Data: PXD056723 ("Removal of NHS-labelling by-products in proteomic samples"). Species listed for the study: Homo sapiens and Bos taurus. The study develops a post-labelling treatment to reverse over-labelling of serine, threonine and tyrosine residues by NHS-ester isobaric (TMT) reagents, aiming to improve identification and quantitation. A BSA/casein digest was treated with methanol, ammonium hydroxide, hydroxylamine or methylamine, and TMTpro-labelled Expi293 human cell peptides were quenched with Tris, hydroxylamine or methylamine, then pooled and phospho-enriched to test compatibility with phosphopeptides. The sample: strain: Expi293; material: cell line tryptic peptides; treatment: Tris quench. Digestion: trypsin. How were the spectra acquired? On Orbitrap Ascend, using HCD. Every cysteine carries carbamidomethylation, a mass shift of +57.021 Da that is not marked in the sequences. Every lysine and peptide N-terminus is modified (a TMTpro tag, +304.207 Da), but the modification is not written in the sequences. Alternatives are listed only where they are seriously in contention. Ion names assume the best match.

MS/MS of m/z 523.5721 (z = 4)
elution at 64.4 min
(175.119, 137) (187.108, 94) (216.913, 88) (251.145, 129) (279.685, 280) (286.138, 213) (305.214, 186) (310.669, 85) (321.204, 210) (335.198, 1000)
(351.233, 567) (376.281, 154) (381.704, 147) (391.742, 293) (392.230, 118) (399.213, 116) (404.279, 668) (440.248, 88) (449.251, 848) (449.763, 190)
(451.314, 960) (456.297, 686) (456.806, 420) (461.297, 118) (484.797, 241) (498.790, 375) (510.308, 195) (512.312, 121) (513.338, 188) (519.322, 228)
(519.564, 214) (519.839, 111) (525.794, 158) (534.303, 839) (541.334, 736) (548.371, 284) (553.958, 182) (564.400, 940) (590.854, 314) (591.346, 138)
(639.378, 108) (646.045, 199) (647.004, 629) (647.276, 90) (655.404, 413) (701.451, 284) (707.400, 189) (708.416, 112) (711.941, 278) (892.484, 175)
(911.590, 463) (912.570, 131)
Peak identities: 451.314: y1 +K, 564.400: y2 +L, 701.451: y3 +H, 351.233: y3^2+, 911.590: y5 +PL, 456.297: y5^2+, 548.371: y7^2+ +AI, 655.404: y9^2+ +DV, 711.941: y10^2+ +L, 404.279: b1 +V, 541.334: b2 +H, 335.198: b3^2+ +Q, 391.742: b4^2+ +L, 449.251: b5^2+ +D, 498.790: b6^2+ +V, 534.303: b7^2+ +A, 590.854: b8^2+ +I, 639.378: b9^2+ +P, 440.248: b5-H2O^2+, 525.794: b7-NH3^2+, 376.281: a1, 513.338: a2, 519.322: parent-NH3^4+, 251.145: internal LH, 286.138: internal DVA, 305.214: tag ion
Candidate sequences:
1. VHQLDVAIPLHLK: almost certain
Modifications: only the fixed ones
Formula: C85[13C]14H165N21[15N]4O23
Theoretical neutral mass: 2090.2861 Da
Mass error: -12.8 ppm
Bond coverage: 12 of 12
Residues whose order the peaks leave open: none